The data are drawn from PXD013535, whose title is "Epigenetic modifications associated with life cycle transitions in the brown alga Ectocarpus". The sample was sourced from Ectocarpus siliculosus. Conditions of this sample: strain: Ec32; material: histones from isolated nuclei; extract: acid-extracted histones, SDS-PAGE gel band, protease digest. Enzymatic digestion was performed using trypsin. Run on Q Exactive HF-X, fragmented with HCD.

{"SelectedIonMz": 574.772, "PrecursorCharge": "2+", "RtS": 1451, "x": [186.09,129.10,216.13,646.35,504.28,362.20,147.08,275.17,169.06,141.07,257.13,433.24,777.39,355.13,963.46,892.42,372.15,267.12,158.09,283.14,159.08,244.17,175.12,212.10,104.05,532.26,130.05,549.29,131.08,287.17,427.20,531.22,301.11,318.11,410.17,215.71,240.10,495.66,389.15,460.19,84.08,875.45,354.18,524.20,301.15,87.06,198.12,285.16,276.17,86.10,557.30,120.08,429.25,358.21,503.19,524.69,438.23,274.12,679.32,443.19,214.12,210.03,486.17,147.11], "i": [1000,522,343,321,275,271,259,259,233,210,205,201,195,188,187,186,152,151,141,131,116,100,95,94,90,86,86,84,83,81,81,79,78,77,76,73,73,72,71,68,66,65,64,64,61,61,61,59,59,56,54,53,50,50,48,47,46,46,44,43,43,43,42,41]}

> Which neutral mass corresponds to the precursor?
Multiplying (m/z − 1.00728) by 2 gives a neutral mass of 1147.529 Da.

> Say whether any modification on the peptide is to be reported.
No, none.

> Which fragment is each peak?
147.08 (y1), 275.17 (y2), 362.20 (y3), 433.24 (y4), 504.28 (y5), 646.35 (y7), 777.39 (y8), 892.42 (y9), 963.46 (y10), 186.09 (b2), 257.13 (b3), 503.19 (b5), 130.05 (y1-NH3), 557.30 (y6-H2O), 169.06 (b2-NH3), 240.10 (b3-NH3), 355.13 (b4-NH3), 486.17 (b5-NH3), 158.09 (a2), 131.08 (int. AS-CO), 141.07 (int. AS-H2O), 159.08 (int. AS), 198.12 (int. SK-H2O), 214.12 (int. AAA), 216.13 (int. SK), 274.12 (int. MAA), 285.16 (int. AAAA), 287.17 (int. ASK), 301.11 (int. NAD), 301.15 (int. AAAS), 318.11 (int. ADM), 358.21 (int. AASK), 389.15 (int. ADMA), 84.08 (imm(K-NH3)), 87.06 (imm(N)), 104.05 (imm(M))

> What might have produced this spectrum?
{"ANADMAAAASKQ": "very high, 99%"}

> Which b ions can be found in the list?
b2, b3 and b5.

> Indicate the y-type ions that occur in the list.
y1, y2, y3, y4, y5, y7, y8, y9 and y10.

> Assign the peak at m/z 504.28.
At m/z 504.28 the ion is y5, which denotes the last 5 residues (AASKQ), charge 1+.

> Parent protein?
Uncharacterized protein (Esi_0148_0073, D8LFF8), residues 63 to 74.